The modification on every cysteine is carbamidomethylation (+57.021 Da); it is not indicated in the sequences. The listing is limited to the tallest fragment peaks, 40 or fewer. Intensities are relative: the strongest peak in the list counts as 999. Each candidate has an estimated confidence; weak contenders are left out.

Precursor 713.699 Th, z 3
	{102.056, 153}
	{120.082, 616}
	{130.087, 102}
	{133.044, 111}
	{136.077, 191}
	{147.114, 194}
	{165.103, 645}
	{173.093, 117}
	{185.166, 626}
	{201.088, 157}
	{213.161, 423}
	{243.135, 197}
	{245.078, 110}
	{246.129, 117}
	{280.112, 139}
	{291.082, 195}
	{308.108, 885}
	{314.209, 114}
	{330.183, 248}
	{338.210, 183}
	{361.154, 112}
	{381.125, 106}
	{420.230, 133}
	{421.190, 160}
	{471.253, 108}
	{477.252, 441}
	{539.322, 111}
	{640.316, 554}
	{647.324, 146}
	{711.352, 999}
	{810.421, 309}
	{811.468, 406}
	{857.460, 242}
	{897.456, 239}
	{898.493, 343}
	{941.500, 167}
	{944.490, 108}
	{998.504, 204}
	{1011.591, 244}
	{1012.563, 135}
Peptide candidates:
  VLTAEELNAAQ[Deamidated]TSVAYGCIK - 0.95
Intensity explained: 51%
From protein: Arginine--tRNA ligase, cytoplasmic (RARS1, P54136)
Residues: 485-504
Protein's organism: Homo sapiens
Order not fixed by the main ion series: V1-L2, A4-A9, A10-Q11, C18-I19
Marked peaks: [(102.056, "immonium E"), (130.087, "y1-NH3"), (133.044, "immonium C(cam)"), (136.077, "immonium Y"), (147.114, "y1"), (173.093, "internal TA"), (185.166, "a2"), (201.088, "internal AE"), (213.161, "b2"), (243.135, "internal EL"), (314.209, "b3"), (381.125, "internal YGC"), (420.230, "y3"), (477.252, "y4"), (640.316, "y5"), (711.352, "y6"), (810.421, "y7"), (897.456, "y8"), (941.500, "b9"), (998.504, "y9")]

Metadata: Source species: Homo sapiens. Protein cleavage by trypsin. Fragmented using HCD.